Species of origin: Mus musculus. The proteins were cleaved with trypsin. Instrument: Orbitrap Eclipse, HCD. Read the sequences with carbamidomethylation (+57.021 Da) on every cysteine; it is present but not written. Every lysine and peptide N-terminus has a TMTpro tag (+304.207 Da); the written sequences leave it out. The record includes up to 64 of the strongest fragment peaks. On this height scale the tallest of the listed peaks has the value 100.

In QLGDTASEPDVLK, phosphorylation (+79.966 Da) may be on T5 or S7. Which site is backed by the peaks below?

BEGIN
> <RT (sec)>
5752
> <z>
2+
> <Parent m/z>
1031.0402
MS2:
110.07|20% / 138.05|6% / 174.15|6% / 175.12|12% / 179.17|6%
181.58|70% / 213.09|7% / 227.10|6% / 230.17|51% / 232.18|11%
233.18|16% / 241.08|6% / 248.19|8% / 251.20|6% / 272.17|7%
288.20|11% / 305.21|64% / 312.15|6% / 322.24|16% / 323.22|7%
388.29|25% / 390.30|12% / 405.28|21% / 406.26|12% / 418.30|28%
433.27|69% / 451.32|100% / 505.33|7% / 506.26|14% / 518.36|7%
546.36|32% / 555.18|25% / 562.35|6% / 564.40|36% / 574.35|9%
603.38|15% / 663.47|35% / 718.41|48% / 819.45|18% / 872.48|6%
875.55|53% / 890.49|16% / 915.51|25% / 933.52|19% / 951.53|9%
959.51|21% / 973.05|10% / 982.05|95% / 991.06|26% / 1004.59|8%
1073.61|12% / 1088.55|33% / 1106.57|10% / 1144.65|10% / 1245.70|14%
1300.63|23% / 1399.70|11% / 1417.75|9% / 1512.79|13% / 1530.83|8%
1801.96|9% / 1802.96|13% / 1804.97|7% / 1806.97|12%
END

It is on S7, making the peptide QLGDTAS(ph)EPDVLK. The fragment evidence, b5 at 819.45 and b6 at 890.49, agrees with S7 but not with T5.

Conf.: 0.99
Interpreted peaks: 213.09 internal PD | 227.10 internal EP | 305.21 intact tag | 312.15 internal PDV | 405.28 a1 | 433.27 b1 | 451.32 y1 | 518.36 a2 | 546.36 b2 | 564.40 y2 | 603.38 b3 | 663.47 y3 | 718.41 b4 | 819.45 b5 | 872.48 b6-H2O | 875.55 y5 | 890.49 b6 | 959.51 b7-H3PO4 | 982.05 p-H3PO4^2+ | 1004.59 y6 | 1073.61 y7-H3PO4 | 1088.55 b8-H3PO4 | 1144.65 y8-H3PO4 | 1245.70 y9-H3PO4 | 1300.63 b10-H3PO4 | 1399.70 b11-H3PO4 | 1417.75 y11-H3PO4 | 1512.79 b12-H3PO4 | 1530.83 y12-H3PO4